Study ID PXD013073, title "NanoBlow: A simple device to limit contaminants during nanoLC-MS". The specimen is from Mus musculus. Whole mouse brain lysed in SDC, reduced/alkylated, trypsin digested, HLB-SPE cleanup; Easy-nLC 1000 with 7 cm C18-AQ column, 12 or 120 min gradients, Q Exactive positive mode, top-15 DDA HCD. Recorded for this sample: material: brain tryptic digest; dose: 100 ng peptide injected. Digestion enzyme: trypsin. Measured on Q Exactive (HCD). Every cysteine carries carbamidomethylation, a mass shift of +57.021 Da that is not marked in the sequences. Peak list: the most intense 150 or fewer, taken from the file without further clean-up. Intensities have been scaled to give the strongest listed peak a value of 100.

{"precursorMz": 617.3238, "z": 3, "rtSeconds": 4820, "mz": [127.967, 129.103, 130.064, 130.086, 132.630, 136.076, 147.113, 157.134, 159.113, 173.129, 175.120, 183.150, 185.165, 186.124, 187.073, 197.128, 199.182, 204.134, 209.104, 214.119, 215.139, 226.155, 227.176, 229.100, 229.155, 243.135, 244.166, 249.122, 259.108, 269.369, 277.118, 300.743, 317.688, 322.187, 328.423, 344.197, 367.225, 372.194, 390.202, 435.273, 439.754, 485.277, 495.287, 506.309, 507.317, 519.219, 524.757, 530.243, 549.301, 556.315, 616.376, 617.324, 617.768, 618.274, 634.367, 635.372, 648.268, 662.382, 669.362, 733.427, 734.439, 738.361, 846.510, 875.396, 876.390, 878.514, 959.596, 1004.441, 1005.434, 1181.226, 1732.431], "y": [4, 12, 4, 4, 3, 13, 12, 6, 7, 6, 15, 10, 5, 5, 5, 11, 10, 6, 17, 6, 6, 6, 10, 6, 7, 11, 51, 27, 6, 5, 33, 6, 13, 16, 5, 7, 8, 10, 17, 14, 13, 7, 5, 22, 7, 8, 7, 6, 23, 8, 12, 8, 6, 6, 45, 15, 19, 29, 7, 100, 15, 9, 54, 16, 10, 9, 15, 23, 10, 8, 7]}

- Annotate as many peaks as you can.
  147.113 -> y1 +K, 244.166 -> y2 +P, 519.219 -> y4 +CD, 648.268 -> y5 +E, 875.396 -> y7 +NL, 1004.441 -> y8 +E, 209.104 -> b2 +AH, 322.187 -> b3 +L, 435.273 -> b4 +L, 506.309 -> b5 +A, 634.367 -> b6 +Q, 317.688 -> b6++, 733.427 -> b7 +V, 367.225 -> b7++, 846.510 -> b8 +I, 129.103 -> y1-H2O, 130.086 -> y1-NH3, 226.155 -> y2-H2O, 617.324 -> p+++, 199.182 -> int LL-CO, 215.139 -> int IE-CO, 227.176 -> int LL, 243.135 -> int IE, 507.317 -> b5 iso1, 635.372 -> b6 iso1

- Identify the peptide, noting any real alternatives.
  AHLLAQVIENLECDPK (almost certain)